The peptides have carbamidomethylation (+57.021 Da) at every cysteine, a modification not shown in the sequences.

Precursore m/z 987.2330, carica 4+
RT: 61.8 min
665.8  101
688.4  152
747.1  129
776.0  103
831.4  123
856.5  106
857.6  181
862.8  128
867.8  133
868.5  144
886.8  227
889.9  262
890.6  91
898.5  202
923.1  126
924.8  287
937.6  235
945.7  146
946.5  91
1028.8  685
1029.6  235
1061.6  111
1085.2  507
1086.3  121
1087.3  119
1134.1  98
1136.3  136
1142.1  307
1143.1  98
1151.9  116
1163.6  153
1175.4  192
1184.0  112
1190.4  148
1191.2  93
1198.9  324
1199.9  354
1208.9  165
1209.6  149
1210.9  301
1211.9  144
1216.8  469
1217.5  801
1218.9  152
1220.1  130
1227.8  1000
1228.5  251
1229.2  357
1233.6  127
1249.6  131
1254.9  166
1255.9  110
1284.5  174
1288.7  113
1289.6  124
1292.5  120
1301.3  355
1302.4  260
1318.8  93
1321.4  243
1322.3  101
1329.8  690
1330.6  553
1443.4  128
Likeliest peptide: NAIGGKFPLYNLGFGNNLNYNFLENM(+15.99)ALENHGFAR - 90%
Modifications: oxidation on M26; Molecular formula: C179H261N49O51S; Precursor mass error: -0.7 ppm; Share of listed intensity explained: 38%; Bond coverage: 11 of 34; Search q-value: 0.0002; Order not fixed by the main ion series: N1-I3, G4-F7, P8-L9, N11-L12, N19-R35
Peaks accounted for: 1227.8 y(21)^2, 1329.8 y(23)^2, 1028.8 y(17)^2, 1085.2 y(18)^2, 1216.8 y(32)^3, 1301.3 y(22)^2, 1198.9 y(20)^2, 1142.1 y(19)^2, 889.9 b(17)^2 or y(15)^2, 898.5 b(9), 688.4 b(7), 747.1 b(14)^2, 1443.4 y(25)^2, 1288.7 b(12), 1061.6 b(10)

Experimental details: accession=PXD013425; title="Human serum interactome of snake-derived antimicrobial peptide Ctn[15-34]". The sample under study is from Homo sapiens. The study identifies human serum proteins that bind the snake-derived antimicrobial peptide Ctn[15-34], to understand its serum stability. Serum proteins were captured by affinity purification using a biotinylated Ahx-Ctn[15-34] bait, compared with control pull-downs, in triplicate. Peptides were generated by digestion with trypsin. Acquisition: CID on LTQ Orbitrap Velos. Fragment masses are of low resolution, good to about 0.5 m/z.